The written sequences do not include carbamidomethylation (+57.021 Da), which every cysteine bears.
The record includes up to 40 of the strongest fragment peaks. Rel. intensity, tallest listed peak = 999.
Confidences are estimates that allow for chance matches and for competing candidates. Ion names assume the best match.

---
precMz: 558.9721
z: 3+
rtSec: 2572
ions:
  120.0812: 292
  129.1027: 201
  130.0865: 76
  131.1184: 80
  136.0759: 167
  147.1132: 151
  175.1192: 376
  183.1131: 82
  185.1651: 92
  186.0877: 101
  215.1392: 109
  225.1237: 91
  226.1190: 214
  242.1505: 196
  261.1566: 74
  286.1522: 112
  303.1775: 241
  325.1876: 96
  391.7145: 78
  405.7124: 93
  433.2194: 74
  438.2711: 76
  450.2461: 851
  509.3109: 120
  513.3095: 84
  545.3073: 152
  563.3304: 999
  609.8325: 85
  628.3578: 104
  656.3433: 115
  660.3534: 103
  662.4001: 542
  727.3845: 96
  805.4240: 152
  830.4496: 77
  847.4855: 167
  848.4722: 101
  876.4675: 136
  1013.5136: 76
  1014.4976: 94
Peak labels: 563.3304 is y4 | 450.2461 is y3 | 662.4001 is y5 | 175.1192 is y1 | 120.0812 is F immonium | 303.1775 is y2 | 226.1190 is PQ internal | 847.4855 is y7 | 509.3109 is b5 | 656.3433 is b6 | 286.1522 is y2-NH3 | 186.0877 is GQ internal | 325.1876 is PQV internal | 727.3845 is b7 | 830.4496 is y7-NH3 | 1013.5136 is b10 | 438.2711 is b4 | 433.2194 is y3-NH3
Call: LPQVAM[+15.9949]ATGQVLFQR - 95%
Error: +1.3 ppm | Matched intensity: 65% | Cleavages seen: 10 of 14 | Protein's organism: Homo sapiens | Measured neutral mass: 1673.894 Da | Stretches of unproven order: L1-V4, G9-Q10

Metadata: The sample comes from Homo sapiens. Digestion enzyme: trypsin. Fragmentation by HCD.